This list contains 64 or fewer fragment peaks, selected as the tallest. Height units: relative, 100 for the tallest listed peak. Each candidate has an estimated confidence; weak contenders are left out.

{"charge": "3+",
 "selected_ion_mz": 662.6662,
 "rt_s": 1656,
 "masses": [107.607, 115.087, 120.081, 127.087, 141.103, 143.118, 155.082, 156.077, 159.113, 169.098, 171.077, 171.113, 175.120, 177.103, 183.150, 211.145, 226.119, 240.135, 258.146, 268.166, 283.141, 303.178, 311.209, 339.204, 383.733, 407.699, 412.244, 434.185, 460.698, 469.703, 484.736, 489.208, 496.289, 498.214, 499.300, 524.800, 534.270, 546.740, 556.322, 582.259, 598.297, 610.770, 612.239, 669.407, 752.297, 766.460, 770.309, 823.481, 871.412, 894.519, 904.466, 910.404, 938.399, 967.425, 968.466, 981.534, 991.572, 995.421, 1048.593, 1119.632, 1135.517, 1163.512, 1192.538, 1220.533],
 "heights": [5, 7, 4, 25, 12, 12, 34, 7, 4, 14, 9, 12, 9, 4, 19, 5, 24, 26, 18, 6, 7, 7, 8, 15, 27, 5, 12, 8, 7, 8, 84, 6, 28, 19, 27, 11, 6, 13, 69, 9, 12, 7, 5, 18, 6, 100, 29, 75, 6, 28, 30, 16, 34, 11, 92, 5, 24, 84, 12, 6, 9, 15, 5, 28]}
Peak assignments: 127.087 (GP-CO internal), 141.103 (PA-CO internal), 143.118 (IG-CO internal), 155.082 (GP internal), 169.098 (PA internal), 171.113 (IG internal), 175.120 (y1), 183.150 (PI-CO internal), 211.145 (PI internal), 226.119 (GPA internal), 268.166 (GPI internal), 283.141 (GPAG internal), 303.178 (y3), 339.204 (AGPI internal), 383.733 (y8++), 412.244 (y9++), 434.185 (b9++), 460.698 (b10-H2O++), 469.703 (b10++), 489.208 (b11-H2O++), 496.289 (y11++), 498.214 (b11++), 499.300 (y5), 524.800 (y12++), 546.740 (b12++), 556.322 (y6), 582.259 (b13++), 610.770 (b14++), 612.239 (b6), 669.407 (y7), 752.297 (b8-H2O), 766.460 (y8), 770.309 (b8), 823.481 (y9), 894.519 (y10), 910.404 (a10), 938.399 (b10), 967.425 (a11), 991.572 (y11), 995.421 (b11), 1048.593 (y12), 1119.632 (y13), 1135.517 (a13), 1163.512 (b13), 1192.538 (a14), 1220.533 (b14)
Likeliest peptide: N(-nh3)GDRGETGPAGPAGPIGPVGAR (0.65) or anything else (0.35)

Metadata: The sample: organism: Panthera leo; material: bone; setting: modern museum specimen; extract: ammonium bicarbonate extraction, trypsin digestion. Enzymatic digestion was performed using trypsin. Mass spectrometer Orbitrap Exploris 480, fragmentation HCD.